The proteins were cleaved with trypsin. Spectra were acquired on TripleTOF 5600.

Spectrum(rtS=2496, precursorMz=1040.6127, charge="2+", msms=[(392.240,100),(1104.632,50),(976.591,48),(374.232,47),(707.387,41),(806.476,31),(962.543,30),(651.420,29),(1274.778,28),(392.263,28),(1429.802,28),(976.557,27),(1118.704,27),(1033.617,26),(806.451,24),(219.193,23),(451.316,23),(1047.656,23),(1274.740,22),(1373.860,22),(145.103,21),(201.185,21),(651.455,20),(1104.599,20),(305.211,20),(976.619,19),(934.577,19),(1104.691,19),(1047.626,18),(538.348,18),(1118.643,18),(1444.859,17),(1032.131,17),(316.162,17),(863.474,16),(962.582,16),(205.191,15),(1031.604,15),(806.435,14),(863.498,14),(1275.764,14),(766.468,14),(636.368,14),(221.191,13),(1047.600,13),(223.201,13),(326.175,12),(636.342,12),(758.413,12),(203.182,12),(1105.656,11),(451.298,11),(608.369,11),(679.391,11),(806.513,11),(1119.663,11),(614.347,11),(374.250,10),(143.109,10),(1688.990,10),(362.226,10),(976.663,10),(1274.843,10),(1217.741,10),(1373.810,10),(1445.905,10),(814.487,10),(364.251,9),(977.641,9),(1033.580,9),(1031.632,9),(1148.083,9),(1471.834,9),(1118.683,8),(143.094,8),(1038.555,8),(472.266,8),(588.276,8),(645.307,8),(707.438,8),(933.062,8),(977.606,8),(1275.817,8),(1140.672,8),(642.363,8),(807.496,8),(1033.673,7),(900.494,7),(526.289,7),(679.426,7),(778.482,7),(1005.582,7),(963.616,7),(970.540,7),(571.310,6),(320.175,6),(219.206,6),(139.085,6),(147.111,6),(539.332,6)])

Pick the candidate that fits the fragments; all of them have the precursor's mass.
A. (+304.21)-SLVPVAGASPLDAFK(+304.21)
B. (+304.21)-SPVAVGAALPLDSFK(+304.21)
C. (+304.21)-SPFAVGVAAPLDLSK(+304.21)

Choice C ((+304.21)-SPFAVGVAAPLDLSK(+304.21)). b and y ions that find a matching peak: 3 for A, 3 for B and 19 for C.

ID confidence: secure
Fragment annotation:
| m/z | ion |
|---|---|
| 305.21 | whole tag |
| 316.16 | internal PFA |
| 364.25 | a(1) |
| 392.24 | b(1) |
| 451.32 | y(1) |
| 526.29 | internal PLDLS |
| 538.35 | y(2) |
| 608.37 | a(3) |
| 636.37 | b(3) |
| 766.47 | y(4) |
| 806.48 | b(5) |
| 863.50 | b(6) |
| 962.54 | b(7) |
| 976.59 | y(6) |
| 1031.60 | prec-H2O++ |
| 1033.58 | b(8) |
| 1047.63 | y(7) |
| 1104.63 | b(9) |
| 1118.68 | y(8) |
| 1217.74 | y(9) |
| 1274.78 | y(10) |
| 1373.81 | y(11) |
| 1429.80 | b(12) |
| 1444.86 | y(12) |
| 1688.99 | y(14) |